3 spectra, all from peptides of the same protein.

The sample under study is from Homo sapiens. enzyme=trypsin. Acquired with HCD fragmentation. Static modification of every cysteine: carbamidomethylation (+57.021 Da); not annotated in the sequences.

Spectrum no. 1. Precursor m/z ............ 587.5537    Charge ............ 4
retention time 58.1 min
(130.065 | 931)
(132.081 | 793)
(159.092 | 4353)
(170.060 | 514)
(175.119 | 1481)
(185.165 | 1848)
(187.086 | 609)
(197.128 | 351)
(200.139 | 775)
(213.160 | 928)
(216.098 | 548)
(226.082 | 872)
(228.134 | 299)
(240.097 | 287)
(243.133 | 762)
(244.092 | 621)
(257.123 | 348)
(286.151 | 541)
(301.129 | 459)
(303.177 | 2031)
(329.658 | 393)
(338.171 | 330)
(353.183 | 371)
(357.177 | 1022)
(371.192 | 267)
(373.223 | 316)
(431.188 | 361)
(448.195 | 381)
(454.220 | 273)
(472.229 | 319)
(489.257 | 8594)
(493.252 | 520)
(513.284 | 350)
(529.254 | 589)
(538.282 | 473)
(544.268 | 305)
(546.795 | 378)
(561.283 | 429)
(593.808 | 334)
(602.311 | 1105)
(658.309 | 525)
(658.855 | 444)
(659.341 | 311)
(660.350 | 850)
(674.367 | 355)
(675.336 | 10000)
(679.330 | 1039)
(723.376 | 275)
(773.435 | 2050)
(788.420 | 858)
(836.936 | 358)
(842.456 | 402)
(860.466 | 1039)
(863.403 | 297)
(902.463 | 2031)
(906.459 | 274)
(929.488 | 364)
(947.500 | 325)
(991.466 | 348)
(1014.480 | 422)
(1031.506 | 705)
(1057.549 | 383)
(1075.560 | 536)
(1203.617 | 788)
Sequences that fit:
#1 VLYHFLSSQQLENIWWQR	99%
Assignments: immonium W at 159.092; y_1 at 175.119; a_2 at 185.165; int. NI-CO at 200.139; b_2 at 213.160; int. SQ at 216.098; int. EN-H2O at 226.082; int. NI at 228.134; int. LE at 243.133; int. EN at 244.092; int. QQ at 257.123; y_2-NH3 at 286.151; int. YH at 301.129; y_2 at 303.177; y_4-NH3(2+) at 329.658; y_4(2+) at 338.171; int. QLE-H2O at 353.183; int. LEN at 357.177; int. QLE at 371.192; int. SSQQ at 431.188; int. YHF at 448.195; y_3-NH3 at 472.229; y_3 at 489.257; b_4 at 513.284; b_9(2+) at 538.282; int. LYHF at 561.283; b_10(2+) at 602.311; y_4-NH3 at 658.309; b_11(2+) at 658.855; b_5 at 660.350; y_4 at 675.336; b_12(2+) at 723.376; b_6 at 773.435; y_5 at 788.420; b_14(2+) at 836.936; b_7-H2O at 842.456; b_7 at 860.466; y_6 at 902.463; b_8-H2O at 929.488; b_8 at 947.500; y_7-NH3 at 1014.480; y_7 at 1031.506; b_9-H2O at 1057.549; b_9 at 1075.560; b_10 at 1203.617

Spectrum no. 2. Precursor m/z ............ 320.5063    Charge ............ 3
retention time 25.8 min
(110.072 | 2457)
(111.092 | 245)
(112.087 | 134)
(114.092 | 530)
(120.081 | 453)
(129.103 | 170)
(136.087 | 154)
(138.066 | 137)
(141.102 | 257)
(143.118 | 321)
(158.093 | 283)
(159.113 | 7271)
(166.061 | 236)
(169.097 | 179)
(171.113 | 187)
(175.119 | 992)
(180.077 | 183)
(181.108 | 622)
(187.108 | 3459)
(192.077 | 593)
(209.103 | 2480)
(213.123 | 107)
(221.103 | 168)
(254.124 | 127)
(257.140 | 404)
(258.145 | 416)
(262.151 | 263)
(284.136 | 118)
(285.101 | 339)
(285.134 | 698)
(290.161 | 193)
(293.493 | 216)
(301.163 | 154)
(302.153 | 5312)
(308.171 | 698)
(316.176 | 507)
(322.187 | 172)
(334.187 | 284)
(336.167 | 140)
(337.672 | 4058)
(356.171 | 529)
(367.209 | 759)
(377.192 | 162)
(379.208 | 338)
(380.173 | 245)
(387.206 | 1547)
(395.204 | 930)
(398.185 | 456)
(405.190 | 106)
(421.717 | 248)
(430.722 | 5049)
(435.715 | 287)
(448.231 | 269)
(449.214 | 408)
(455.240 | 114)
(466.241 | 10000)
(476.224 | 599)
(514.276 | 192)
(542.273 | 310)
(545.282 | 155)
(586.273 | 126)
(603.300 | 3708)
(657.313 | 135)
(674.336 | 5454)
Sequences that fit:
#1 VSVAHFGSR	99%
Assignments: immonium H at 110.072; immonium R-NH3 at 112.087; immonium F at 120.081; int. VA-CO at 143.118; y_1-NH3 at 158.093; a_2 at 159.113; b_2-H2O at 169.097; int. VA at 171.113; y_1 at 175.119; int. AH-CO at 181.108; b_2 at 187.108; int. AH at 209.103; int. HF-CO at 257.140; int. SVA at 258.145; y_2 at 262.151; int. HF at 285.134; y_3-H2O at 301.163; y_5(2+) at 302.153; int. VAH at 308.171; y_6(2+) at 337.672; int. AHF at 356.171; y_7(2+) at 387.206; int. SVAH at 395.204; y_8-H2O(2+) at 421.717; y_8(2+) at 430.722; y_4-H2O at 448.231; y_4-NH3 at 449.214; int. VAHF at 455.240; y_4 at 466.241; y_5-NH3 at 586.273; y_5 at 603.300; y_6-NH3 at 657.313; y_6 at 674.336

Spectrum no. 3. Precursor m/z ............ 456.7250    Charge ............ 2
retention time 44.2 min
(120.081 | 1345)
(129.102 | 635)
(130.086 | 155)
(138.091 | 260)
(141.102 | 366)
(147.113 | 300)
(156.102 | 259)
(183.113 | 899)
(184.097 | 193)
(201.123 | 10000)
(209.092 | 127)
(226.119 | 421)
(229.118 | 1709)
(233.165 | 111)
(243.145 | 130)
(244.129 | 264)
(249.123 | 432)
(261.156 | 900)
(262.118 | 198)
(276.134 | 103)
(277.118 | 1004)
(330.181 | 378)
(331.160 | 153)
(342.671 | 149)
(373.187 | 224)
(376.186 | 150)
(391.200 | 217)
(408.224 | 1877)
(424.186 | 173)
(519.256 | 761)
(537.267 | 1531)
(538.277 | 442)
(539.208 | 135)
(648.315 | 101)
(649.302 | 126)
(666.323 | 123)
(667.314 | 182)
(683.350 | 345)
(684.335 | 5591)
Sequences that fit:
#1 DLFQ(deam)FNK	99%
Assignments: immonium F at 120.081; y_1-H2O at 129.102; y_1-NH3 at 130.086; y_1 at 147.113; a_2 at 201.123; b_2 at 229.118; y_2-H2O at 243.145; y_2-NH3 at 244.129; int. FQ(deam)-CO at 249.123; y_2 at 261.156; int. FN at 262.118; int. FQ(deam) at 277.118; y_5(2+) at 342.671; b_3 at 376.186; y_3-NH3 at 391.200; y_3 at 408.224; int. FQ(deam)F at 424.186; y_4-H2O at 519.256; y_4 at 537.267; y_5-NH3 at 667.314; y_5 at 684.335

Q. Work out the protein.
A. LLGL scribble cell polarity complex component 2 (LLGL2, Q6P1M3).

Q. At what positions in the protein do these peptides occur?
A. DLFQFNK (19-25), VLYHFLSSQQLENIWWQR (223-240), VSVAHFGSR (846-854).

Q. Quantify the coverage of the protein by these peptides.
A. 3% of the sequence (34 out of 1020 residues).